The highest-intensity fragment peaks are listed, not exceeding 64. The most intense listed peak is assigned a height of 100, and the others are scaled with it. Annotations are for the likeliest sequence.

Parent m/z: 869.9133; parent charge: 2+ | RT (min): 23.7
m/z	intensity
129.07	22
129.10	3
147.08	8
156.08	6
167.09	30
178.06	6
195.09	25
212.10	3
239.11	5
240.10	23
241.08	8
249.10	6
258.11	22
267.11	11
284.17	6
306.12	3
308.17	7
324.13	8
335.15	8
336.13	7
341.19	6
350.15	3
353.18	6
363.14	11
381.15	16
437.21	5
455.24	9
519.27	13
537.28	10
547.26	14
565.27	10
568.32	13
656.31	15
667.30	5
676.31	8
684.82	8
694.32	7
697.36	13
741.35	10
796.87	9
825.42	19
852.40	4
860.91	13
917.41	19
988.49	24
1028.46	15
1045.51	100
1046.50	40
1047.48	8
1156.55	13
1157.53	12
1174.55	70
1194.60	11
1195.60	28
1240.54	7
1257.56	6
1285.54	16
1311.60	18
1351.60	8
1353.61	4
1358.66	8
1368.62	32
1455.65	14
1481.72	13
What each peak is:
y5 455.24
y6 568.32
y7 697.36
y8 825.42
y9 988.49
y10 1045.51
y11 1174.55
y12 1311.60
y12^2 656.31
y13 1368.62
y13^2 684.82
y14 1481.72
y14^2 741.35
b2 258.11
b5 565.27
b6 694.32
y11-NH3 1157.53
y13-NH3 1351.60
y15-NH3^2 796.87
b2-H2O 240.10
b2-NH3 241.08
b3-H2O 353.18
b5-H2O 547.26
b6-H2O 676.31
a5 537.28
parent-H2O^2 860.91
int GH-CO 167.09
int GH 195.09
int HE-CO 239.11
int HE-H2O 249.10
int HE 267.11
int GHE-H2O 306.12
int LGH 308.17
int GHE 324.13
int GHEG 381.15
int LGHE 437.21
Interpretation: EQLGHEGYQEIGHKGG
Assignment confidence: secure
Modifications: none
Error: +2.9 ppm
Intensity explained: 67%
Cleavages seen: 10 of 15
Neutral mass: 1737.812 Da
Residues the ladder does not order: E1-Q2, G12-G16

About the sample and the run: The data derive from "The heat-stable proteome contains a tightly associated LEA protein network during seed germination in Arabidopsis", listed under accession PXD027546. Biological source: Arabidopsis thaliana. The study follows Arabidopsis seed germination over 72 hours, from dry seed through 24, 36, 48, 60 and 72 hours after imbibition. It focuses on the heat-stable proteome, including late embryogenesis abundant proteins, alongside primary metabolites. Three biological replicates per time point were used for proteomics. The sample: strain: Col-0; genotype: wild type; extract: heat-stable protein fraction. Proteolytic enzyme: trypsin. For these measurements the instrument was Q Exactive HF and fragmentation was done by HCD.